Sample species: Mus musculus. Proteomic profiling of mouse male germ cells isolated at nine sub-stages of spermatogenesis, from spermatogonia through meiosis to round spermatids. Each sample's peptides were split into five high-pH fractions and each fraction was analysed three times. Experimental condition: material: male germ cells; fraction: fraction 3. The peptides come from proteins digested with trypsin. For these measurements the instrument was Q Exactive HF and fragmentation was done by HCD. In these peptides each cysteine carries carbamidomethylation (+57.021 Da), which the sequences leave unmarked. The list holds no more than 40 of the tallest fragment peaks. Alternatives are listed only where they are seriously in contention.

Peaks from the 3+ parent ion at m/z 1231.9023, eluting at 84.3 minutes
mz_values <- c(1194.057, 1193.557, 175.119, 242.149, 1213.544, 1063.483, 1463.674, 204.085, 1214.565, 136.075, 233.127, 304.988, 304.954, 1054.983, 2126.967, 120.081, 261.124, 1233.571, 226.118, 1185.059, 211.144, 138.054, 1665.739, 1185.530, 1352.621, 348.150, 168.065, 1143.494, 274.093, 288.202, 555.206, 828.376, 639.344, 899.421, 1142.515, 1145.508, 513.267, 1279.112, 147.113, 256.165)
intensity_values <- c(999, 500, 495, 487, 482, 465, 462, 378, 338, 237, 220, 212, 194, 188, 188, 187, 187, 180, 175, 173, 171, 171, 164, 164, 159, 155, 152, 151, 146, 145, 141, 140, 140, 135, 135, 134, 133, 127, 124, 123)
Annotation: 120.081 immonium F, 136.075 immonium Y, 175.119 y1, 211.144 internal-IP, 233.127 internal-PY-CO, 242.149 internal-LQ, 256.165 b3, 261.124 internal-PY, 288.202 y2, 513.267 b5, 639.344 y5, 828.376 b8, 899.421 y7, 1054.983 y18-NH3 2+, 1063.483 y18 2+, 1142.515 y9, 1185.059 y20-NH3 2+, 1193.557 y20 2+, 1194.057 y20 2+ 13C, 1213.544 y10, 1463.674 y12, 1665.739 y14
First choice: AALQEEADYFGIPYPYSLSDHLANEMETYSLR
How sure: fairly confident
Close rivals: none found
Mods: none; Chemical formula: C166H241N39O55S; Theoretical neutral mass: 3692.6981 Da; Error: -3.5 ppm; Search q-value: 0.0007